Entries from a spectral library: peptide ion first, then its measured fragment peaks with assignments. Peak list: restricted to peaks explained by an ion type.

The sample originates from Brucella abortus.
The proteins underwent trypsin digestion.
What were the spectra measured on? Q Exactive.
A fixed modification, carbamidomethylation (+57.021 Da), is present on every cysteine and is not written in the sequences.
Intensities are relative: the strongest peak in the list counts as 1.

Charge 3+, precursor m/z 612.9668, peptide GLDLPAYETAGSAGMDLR
136.0764:0.21 Y immonium;143.1189:0.75 a2;158.0942:0.04 y1-NH3;171.1133:0.48 b2;175.1194:0.16 y1;271.1767:0.04 y2-NH3;288.2050:1.00 y2;332.1613:0.19 PAY internal
461.2039:0.25 PAYE internal;534.2698:0.11 y4;562.2518:0.04 PAYET internal;591.2938:0.71 y5;662.3269:0.31 y6;719.8331:0.03 y14²⁺;749.3652:0.24 y7;788.3780:0.04 y8-H2O
806.3839:0.84 y8;859.4239:0.05 b8;877.4305:0.42 y9;960.4664:0.04 b9;961.4506:0.03 y10-NH3;978.4739:0.25 y10;1089.5082:0.03 y11-H2O;1107.5112:0.12 y11
1270.5645:0.15 y12;1341.6107:0.03 y13
Certainty: 0.99

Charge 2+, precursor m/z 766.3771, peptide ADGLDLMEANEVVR
143.1182:0.09 GL-CO internal;158.0945:0.02 y1-NH3;159.0771:0.02 a2;171.1129:0.06 GL internal;173.0562:0.01 DG internal;175.1193:0.15 y1;187.0717:0.13 b2;201.1249:0.02 LD-CO internal
229.1183:0.06 LD internal;244.0934:0.39 b3;274.1868:0.06 y2;286.1411:0.18 DGL internal;329.1833:0.14 a4;357.1757:0.06 b4;373.2558:0.06 y3;401.1665:0.09 DGLD internal
444.2108:0.02 a5;454.1904:0.09 b5-H2O;472.2050:0.14 b5;502.2970:0.03 y4;616.3475:0.13 y5;687.3798:0.38 y6;798.4072:0.05 y7-H2O;816.4222:0.78 y7
947.4635:1.00 y8;1060.5485:0.51 y9;1158.5476:0.02 y10-NH3;1175.5734:0.77 y10;1345.6780:0.03 y12
Certainty: 0.99

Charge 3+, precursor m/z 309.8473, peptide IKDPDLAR
158.0925:0.16 y1-NH3;175.1196:0.63 y1;179.1125:0.02 b3²⁺;213.0887:0.10 DP internal;229.1302:0.10 y2-NH3;242.1874:0.09 b2;244.1298:0.16 KD internal;246.1567:0.74 y2
285.1513:0.03 b5²⁺;286.1647:0.14 y5²⁺;328.1150:0.09 DPD internal;339.2043:0.03 b3-H2O;357.2152:0.25 b3;359.2411:0.66 y3;398.7194:0.03 y7-H2O²⁺;399.2165:0.07 y7-NH3²⁺
407.7257:0.10 y7²⁺;474.2667:0.21 y4;553.3110:0.15 y5-H2O;569.2961:0.07 b5;571.3212:1.00 y5;668.3346:0.02 y6-H2O;686.3497:0.18 y6
Certainty: 0.99

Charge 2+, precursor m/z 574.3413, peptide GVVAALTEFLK
129.1025:0.83 a2;143.1186:0.16 VA-CO internal;147.1135:0.08 y1;157.0973:0.55 b2;171.1132:0.10 VA internal;256.1662:0.59 b3;260.1946:0.10 y2;378.1658:0.08 TEF internal
407.2643:0.26 y3;536.3063:0.10 y4;637.3569:0.39 y5;750.4388:0.39 y6;821.4806:0.94 y7;892.5183:1.00 y8;991.5792:0.32 y9
Certainty: 0.99

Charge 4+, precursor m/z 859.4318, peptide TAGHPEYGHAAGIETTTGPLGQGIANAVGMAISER
175.1185:0.07 y1;183.1480:0.08 PL-CO internal;186.0863:0.16 GQ internal;211.1426:0.05 PL internal;243.1071:0.04 GQG internal;339.1754:0.16 a4;367.1794:0.33 b4;391.1902:0.16 y3
453.2432:0.05 PLGQG internal;475.7045:0.05 b9²⁺;504.2756:0.08 y4;546.7456:0.06 b11²⁺;631.7893:0.08 b13²⁺;696.3105:0.16 b14²⁺;706.3433:0.16 y6;735.3398:0.22 b23³⁺
737.8378:0.08 b15-H2O²⁺;746.8379:0.05 b15²⁺;747.3340:0.06 b15²⁺ M+1;763.3799:1.00 y7;788.3594:0.08 b16-H2O²⁺;797.3534:0.05 b16²⁺;838.8762:0.13 b17-H2O²⁺;862.4416:0.56 y8
867.3972:0.32 b18-H2O²⁺;876.3900:0.19 b18²⁺;876.8923:0.23 b18²⁺ M+1;933.4678:0.24 y9;981.4476:0.17 b20²⁺;1047.5261:0.46 y10;1101.5051:0.07 y11-NH3;1102.5306:0.35 b23²⁺
1118.5662:0.68 y11
Certainty: 0.90

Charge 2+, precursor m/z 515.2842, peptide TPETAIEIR
158.0928:0.02 y1-NH3;171.1134:0.30 a2;175.1196:0.14 y1;181.0979:0.05 b2-H2O;199.1083:0.45 b2;227.1034:0.31 PE internal;271.1773:0.03 y2-NH3;288.2039:0.46 y2
310.1406:0.09 b3-H2O;328.1499:0.15 b3;399.1898:0.03 PETA internal;411.1890:0.03 b4-H2O;415.2228:0.02 ETAI internal;417.2478:0.19 y3;429.2018:0.02 b4;455.7546:0.20 y8-H2O²⁺
464.7595:0.32 y8²⁺;482.2238:0.02 b5-H2O;500.2375:0.02 b5;506.2793:0.02 precursor-H2O²⁺;530.3311:0.21 y4;601.3688:0.41 y5;641.3141:0.02 PETAIE internal;702.4164:1.00 y6
813.4477:0.18 y7-H2O;831.4599:0.79 y7;928.5112:0.17 y8
Certainty: 0.99